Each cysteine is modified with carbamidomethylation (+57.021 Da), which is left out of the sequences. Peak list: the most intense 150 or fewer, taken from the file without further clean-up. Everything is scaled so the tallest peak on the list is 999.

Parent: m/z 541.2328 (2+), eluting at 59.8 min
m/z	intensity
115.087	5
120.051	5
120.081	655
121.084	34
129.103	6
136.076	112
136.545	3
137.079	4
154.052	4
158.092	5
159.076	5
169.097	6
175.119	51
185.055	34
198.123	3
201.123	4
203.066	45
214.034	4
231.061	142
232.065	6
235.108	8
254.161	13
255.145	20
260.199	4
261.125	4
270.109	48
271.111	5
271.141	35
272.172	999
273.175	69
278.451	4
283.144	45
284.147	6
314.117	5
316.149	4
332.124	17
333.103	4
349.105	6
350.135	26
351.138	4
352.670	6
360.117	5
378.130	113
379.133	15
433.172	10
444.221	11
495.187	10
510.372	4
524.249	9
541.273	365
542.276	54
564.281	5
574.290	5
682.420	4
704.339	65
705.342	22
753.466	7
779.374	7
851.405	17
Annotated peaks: 175.119 is y1 | 272.172 is y2 | 444.221 is y4 | 271.141 is y5++ | 704.339 is y6 | 352.670 is y6++ | 851.405 is y7 | 231.061 is b2 | 378.130 is b3 | 158.092 is y1-NH3 | 254.161 is y2-H2O | 255.145 is y2-NH3 | 524.249 is y5-NH3 | 360.117 is b3-H2O | 203.066 is a2 | 350.135 is a3 | 261.125 is internal YP | 270.109 is internal PGD | 433.172 is internal YPGD | 120.081 is imm F | 136.076 is imm Y | 121.084 is imm F iso1 | 137.079 is imm Y iso1 | 232.065 is b2 iso1 | 271.111 is internal PGD iso1 | 273.175 is y2 iso1 | 351.138 is a3 iso1 | 379.133 is b3 iso1 | 705.342 is y6 iso1
Putative peptide: DDFYPGDPR [confident, 99%]
PTMs: none; Molecular formula: C48H64N12O17; Precursor error: -0.2 ppm; Share of listed intensity explained: 80%; Backbone bonds with an ion: 6 of 8; Protein's organism: Ramazzottius varieornatus; Precursor neutral mass: 1080.451 Da

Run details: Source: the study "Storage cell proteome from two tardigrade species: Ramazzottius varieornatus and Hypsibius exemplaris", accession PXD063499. Organisms in this study: Ramazzottius varieornatus and Hypsibius exemplaris. Sample conditions: material: storage cells; treatment: starved 48 h. The peptides come from proteins digested with trypsin. MS instrument: Orbitrap Exploris 480 | fragmentation: HCD.